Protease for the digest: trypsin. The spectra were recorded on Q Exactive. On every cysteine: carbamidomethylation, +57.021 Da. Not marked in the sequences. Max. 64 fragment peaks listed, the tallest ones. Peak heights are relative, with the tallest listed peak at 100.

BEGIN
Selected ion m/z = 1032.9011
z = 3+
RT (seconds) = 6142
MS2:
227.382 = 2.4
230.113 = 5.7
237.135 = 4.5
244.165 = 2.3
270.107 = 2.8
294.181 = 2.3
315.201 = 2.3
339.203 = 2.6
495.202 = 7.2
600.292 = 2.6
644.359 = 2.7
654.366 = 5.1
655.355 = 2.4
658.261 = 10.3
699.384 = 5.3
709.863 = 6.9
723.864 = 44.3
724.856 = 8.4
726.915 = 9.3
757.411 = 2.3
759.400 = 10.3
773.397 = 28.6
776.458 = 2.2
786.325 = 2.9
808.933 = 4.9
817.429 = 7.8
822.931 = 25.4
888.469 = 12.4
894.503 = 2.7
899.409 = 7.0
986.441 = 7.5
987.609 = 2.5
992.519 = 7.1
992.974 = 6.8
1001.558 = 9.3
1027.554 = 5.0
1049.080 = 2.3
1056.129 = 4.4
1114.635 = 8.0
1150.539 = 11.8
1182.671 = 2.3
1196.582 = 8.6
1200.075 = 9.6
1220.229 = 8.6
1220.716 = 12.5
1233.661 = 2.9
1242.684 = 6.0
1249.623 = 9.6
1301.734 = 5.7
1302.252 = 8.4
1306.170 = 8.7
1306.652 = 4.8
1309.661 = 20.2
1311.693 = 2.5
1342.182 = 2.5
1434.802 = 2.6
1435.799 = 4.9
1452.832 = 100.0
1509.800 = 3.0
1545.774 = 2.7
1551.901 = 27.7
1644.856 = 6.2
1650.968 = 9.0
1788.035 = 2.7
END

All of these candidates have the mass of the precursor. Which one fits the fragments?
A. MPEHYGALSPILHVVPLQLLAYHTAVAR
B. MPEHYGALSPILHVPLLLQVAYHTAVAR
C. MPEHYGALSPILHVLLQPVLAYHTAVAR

Answer: A

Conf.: secure
Ion assignments:
* 237.135 = int(HV)
* 339.203 = int(PLQ)
* 495.202 = b4
* 654.366 = y6
* 658.261 = b5
* 723.864 = b13^2+
* 726.915 = y13^2+
* 773.397 = b14^2+
* 776.458 = y14^2+
* 786.325 = b7
* 817.429 = y7
* 822.931 = b15^2+
* 888.469 = y8
* 899.409 = b8
* 986.441 = b9
* 1001.558 = y9
* 1056.129 = y19^2+
* 1114.635 = y10
* 1196.582 = b11
* 1220.229 = y23^2+
* 1242.684 = y11
* 1301.734 = y24^2+
* 1309.661 = b12
* 1434.802 = y26^2+
* 1435.799 = y13-NH3
* 1452.832 = y13
* 1545.774 = b14
* 1551.901 = y14
* 1644.856 = b15
* 1650.968 = y15
* 1788.035 = y16